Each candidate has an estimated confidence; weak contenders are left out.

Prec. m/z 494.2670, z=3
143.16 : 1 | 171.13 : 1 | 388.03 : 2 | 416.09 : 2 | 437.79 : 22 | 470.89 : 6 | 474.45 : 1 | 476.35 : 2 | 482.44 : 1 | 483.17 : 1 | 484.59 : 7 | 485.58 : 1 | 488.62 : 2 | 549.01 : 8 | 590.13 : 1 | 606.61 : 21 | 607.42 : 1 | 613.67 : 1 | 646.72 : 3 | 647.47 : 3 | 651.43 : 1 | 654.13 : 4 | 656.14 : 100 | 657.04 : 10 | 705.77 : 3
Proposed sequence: AVVDEHREELKR
Confidence: 99%
PTMs: none
Calculated monoisotopic mass: 1479.7794 Da
Bond coverage: 6 of 11
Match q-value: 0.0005
Measured neutral mass: 1479.779 Da
Peaks accounted for:
- 484.59: y7^2+
- 549.01: y8^2+ +E
- 606.61: y9^2+ +D
- 656.14: y10^2+ +V
- 437.79: y10^3+
- 705.77: y11^2+ +V
- 470.89: y11^3+
- 654.13: b11^2+
- 488.62: precursor-H2O^3+

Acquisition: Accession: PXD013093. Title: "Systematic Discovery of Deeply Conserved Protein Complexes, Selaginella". In terms of species, the sample is from Selaginella moellendorffii. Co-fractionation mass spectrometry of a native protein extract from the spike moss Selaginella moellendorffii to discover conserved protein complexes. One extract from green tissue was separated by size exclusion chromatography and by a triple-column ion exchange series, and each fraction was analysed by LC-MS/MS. Conditions of this sample: run type: fraction series; material: green tissue; extract: native protein extract, size exclusion chromatography; fraction: SEC fraction 06. Protease used: trypsin. Recorded on Orbitrap Fusion Lumos. Fragment tolerance: 0.5 m/z.